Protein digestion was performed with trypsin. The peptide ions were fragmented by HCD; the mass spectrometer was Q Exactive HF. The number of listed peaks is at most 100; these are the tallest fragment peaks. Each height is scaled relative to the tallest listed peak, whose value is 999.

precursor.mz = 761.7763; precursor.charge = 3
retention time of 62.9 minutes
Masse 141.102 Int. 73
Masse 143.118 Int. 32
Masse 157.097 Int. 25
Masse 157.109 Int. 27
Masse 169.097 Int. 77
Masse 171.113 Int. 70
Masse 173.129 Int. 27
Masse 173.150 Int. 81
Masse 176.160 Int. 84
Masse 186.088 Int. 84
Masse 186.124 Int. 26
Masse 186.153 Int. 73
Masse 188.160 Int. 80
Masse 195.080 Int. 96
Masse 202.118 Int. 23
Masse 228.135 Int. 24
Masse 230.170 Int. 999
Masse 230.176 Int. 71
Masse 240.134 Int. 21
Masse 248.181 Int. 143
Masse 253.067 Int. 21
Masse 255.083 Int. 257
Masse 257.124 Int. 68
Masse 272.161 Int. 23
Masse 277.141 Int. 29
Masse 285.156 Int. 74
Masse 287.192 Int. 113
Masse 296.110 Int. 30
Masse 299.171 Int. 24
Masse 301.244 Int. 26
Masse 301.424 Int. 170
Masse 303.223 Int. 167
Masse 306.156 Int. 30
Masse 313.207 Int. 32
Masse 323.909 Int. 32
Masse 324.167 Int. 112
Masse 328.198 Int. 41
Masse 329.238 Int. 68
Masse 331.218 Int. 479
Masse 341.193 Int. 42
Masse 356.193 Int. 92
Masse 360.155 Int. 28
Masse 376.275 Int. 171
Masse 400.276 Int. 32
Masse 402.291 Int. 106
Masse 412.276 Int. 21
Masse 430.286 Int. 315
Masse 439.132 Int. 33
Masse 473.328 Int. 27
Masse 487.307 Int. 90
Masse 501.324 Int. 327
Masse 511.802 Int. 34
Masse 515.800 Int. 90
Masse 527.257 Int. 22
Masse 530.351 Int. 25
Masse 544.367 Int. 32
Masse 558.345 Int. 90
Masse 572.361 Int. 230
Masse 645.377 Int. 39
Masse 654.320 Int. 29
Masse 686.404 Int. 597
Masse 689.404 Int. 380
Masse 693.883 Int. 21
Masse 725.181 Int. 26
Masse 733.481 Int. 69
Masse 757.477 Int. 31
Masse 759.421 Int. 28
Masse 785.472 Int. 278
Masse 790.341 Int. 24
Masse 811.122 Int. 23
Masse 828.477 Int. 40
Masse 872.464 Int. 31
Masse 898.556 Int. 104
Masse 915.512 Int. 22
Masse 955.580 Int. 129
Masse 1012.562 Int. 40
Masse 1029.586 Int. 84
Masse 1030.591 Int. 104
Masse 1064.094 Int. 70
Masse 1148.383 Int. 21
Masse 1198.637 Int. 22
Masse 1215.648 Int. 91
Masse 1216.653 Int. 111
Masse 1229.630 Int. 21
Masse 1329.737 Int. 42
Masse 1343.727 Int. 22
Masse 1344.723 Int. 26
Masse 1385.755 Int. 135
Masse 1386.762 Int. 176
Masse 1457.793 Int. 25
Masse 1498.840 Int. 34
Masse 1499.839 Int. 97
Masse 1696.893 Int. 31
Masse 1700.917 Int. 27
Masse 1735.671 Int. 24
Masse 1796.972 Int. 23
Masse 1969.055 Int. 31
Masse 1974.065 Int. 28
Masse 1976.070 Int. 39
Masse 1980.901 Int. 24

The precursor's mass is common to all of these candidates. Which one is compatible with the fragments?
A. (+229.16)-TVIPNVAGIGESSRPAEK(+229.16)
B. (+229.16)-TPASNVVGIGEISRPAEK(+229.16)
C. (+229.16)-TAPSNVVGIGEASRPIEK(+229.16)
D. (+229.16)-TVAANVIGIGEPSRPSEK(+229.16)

D, (+229.16)-TVAANVIGIGEPSRPSEK(+229.16).

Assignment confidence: secure, 99%
Assignments:
int. VA-CO: 143.118
int. VA: 171.113
int. AN: 186.088
int. GIG: 228.135
tag ion: 230.170
int. AAN: 257.124
int. ANV: 285.156
a1: 303.223
b1: 331.218
int. PSR: 341.193
int. VAAN: 356.193
y1: 376.275
a2: 402.291
b2-H2O: 412.276
b2: 430.286
a3: 473.328
y2-H2O: 487.307
b3: 501.324
a4: 544.367
b4: 572.361
int. PSRPSE: 654.320
b5: 686.404
y4: 689.404
a6: 757.477
b6: 785.472
y5-NH3: 828.477
b7: 898.556
y6-NH3: 915.512
b8: 955.580
y7-NH3: 1012.562
y7: 1029.586
y7 iso1: 1030.591
y9-NH3: 1198.637
y9: 1215.648
y9 iso1: 1216.653
y11: 1385.755
y11 iso1: 1386.762
y12: 1498.840